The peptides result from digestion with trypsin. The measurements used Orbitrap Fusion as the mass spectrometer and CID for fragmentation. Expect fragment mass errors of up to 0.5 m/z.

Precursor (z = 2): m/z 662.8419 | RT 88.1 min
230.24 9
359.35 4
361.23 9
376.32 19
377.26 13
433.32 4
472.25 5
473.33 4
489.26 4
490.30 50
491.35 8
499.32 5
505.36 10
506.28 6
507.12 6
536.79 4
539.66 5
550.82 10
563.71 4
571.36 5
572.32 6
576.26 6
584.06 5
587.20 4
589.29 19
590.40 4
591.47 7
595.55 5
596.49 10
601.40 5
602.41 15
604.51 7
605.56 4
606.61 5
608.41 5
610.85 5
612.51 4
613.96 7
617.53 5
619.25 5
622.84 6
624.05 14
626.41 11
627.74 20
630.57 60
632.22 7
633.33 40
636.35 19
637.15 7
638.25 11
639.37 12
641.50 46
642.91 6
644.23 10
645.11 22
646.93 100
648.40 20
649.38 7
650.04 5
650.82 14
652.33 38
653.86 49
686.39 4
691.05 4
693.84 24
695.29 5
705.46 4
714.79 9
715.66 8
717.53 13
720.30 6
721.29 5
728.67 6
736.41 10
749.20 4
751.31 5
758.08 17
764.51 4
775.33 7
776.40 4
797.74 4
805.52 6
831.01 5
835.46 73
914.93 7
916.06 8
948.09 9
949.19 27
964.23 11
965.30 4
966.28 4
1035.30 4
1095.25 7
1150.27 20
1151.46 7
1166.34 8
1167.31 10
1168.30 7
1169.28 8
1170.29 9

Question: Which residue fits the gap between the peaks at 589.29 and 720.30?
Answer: Taking the difference yields 131.01, in agreement with methionine (M), residue mass 131.04.

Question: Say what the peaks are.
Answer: [(361.23, "y3 +ADR"), (736.41, "y6 +MDE"), (589.29, "b3 +(+229.16)-FLV"), (720.30, "b4 +M"), (587.20, "y5-H2O"), (571.36, "b3-H2O"), (490.30, "y4 or b2"), (835.46, "y7 or b5"), (653.86, "parent-H2O++"), (590.40, "b3 M+1")]

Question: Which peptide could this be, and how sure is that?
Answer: (+229.16)-FLVMDEADR
Reliability: very high

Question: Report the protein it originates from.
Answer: Probable ATP-dependent RNA helicase DDX49 (DDX49, Q9Y6V7), residues 148 to 156.

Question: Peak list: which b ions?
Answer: b3 and b4.

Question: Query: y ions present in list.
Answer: y3 and y6.